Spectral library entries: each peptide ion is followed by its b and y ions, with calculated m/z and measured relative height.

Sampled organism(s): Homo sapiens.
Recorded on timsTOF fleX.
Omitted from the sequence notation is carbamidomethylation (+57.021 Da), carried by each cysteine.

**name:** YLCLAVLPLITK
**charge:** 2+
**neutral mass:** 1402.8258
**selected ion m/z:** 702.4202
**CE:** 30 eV
248.160=0.44 [y2]
277.155=0.36 [b2]
437.185=1.00 [b3]
550.269=0.64 [b4]
571.381=0.87 [y5]
621.307=0.70 [b5]
684.465=0.38 [y6]
720.375=0.42 [b6]
783.534=0.69 [y7]
833.459=0.26 [b7]
854.571=0.37 [y8]
967.655=0.61 [y9]
1127.686=0.46 [y10]
1156.680=0.17 [b10]
1257.728=0.42 [b11]

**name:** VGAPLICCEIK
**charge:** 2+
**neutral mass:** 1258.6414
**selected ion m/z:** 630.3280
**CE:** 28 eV
228.134=0.97 [b3]
325.187=0.83 [b4]
438.271=0.79 [b5]
549.270=0.87 [y4]
551.355=0.21 [b6]
709.301=0.45 [y5]
711.386=0.73 [b7]
822.385=0.63 [y6]
935.469=0.52 [y7]
1000.459=0.83 [b9]
1032.522=1.00 [y8]
1113.543=0.68 [b10]
1160.580=0.20 [y10]

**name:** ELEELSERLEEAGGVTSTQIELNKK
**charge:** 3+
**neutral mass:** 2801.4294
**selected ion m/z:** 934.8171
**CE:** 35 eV
502.335=1.00 [y4]
630.862=0.78 [y11++]
631.377=0.44 [y5]
714.846=0.64 [b12++]
986.479=0.42 [b8]
1060.600=0.14 [y9]
1151.616=0.36 [y21++]
1161.647=0.38 [y10]
1328.669=0.70 [b24++]
1641.797=0.07 [b15]

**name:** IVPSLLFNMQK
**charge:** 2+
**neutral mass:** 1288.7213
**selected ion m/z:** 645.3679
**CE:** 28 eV
510.329=0.45 [b5]
520.255=0.63 [y4]
667.323=0.45 [y5]
780.407=0.75 [y6]
893.491=1.00 [y7]
980.523=0.12 [y8]
1077.576=0.73 [y9]
1176.645=0.64 [y10]

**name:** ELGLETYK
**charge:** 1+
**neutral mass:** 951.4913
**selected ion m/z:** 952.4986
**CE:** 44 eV
300.155=1.00 [b3]
540.266=0.76 [y4]
643.330=0.46 [b6]
710.372=0.24 [y6]
806.393=0.75 [b7]
823.456=0.46 [y7]

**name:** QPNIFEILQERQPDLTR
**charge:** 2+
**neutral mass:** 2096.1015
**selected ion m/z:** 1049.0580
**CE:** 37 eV
729.357=0.33 [b6]
729.389=0.33 [y6]
842.441=1.00 [b7]
1014.533=0.42 [y8]
1368.727=0.51 [b11]